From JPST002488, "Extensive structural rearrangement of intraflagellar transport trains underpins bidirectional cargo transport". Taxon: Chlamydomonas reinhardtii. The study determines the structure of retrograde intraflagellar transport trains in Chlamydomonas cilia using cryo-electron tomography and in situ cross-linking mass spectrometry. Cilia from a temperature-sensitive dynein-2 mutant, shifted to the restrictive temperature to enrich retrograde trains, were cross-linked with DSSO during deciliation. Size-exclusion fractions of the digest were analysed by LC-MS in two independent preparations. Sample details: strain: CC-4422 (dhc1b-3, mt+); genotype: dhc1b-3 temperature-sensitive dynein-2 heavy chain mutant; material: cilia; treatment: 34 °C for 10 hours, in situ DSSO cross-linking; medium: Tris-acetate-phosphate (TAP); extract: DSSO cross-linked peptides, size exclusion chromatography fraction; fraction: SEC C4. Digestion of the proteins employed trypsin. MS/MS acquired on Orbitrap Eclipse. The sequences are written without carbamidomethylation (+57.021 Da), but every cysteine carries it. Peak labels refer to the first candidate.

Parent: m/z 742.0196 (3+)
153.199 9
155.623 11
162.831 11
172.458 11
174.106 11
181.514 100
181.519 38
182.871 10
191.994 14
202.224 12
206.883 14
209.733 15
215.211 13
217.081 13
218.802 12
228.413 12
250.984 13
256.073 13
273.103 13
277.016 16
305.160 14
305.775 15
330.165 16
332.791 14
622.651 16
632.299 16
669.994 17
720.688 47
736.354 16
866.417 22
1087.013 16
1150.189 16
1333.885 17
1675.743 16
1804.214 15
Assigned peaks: b2 (217.081), b3 (330.165), y6 (632.299), y17³⁺ (669.994), precursor-CH4SO³⁺ (720.688), precursor-NH3³⁺ (736.354), y15²⁺ (866.417)
Likeliest peptide: TDLYAHM(+15.99)QYRPLSNGEQGK
Match probability: 60%
Could also be: none